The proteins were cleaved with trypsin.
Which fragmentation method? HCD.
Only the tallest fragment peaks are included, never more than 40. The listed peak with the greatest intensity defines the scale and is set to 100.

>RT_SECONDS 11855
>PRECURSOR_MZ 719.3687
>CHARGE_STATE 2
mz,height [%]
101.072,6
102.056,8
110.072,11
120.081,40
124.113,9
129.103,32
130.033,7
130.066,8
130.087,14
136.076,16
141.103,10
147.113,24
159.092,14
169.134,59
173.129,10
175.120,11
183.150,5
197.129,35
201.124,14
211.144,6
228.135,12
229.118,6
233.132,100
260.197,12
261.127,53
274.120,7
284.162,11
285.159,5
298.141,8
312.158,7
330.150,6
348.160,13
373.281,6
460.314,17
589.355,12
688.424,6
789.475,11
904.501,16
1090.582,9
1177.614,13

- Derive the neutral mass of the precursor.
  Evaluating 2 × (m/z − 1.00728) gives 1436.723 Da.

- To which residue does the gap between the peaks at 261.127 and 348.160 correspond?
  The gap amounts to 87.033; the matching residue is serine (S) at residue mass 87.032.

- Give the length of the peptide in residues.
  The peptide has 12 residues.

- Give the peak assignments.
  - 102.06: Imm-E
- 129.10: y1-H2O
- 130.09: y1-NH3
- 147.11: y1
- 159.09: Imm-W
- 173.13: int. LS-CO
- 197.13: b2-CH4SO
- 201.12: int. LS
- 229.12: int. VE
- 233.13: a2
- 260.20: y2
- 261.13: b2
- 274.12: int. SW
- 284.16: b3-CH4SO
- 330.15: b3-H2O
- 348.16: b3
- 373.28: y3
- 460.31: y4
- 589.36: y5
- 688.42: y6
- 789.48: y7
- 904.50: y8
- 1090.58: y9
- 1177.61: y10

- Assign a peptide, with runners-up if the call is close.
  M(ox)LSWDTVESLIK
Match confidence: firm, 99%

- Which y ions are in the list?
  y1, y2, y3, y4, y5, y6, y7, y8, y9 and y10.

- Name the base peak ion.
  Peak at m/z 233.132, assigned a2: the first 2 residues (ML), charge 1+, minus CO.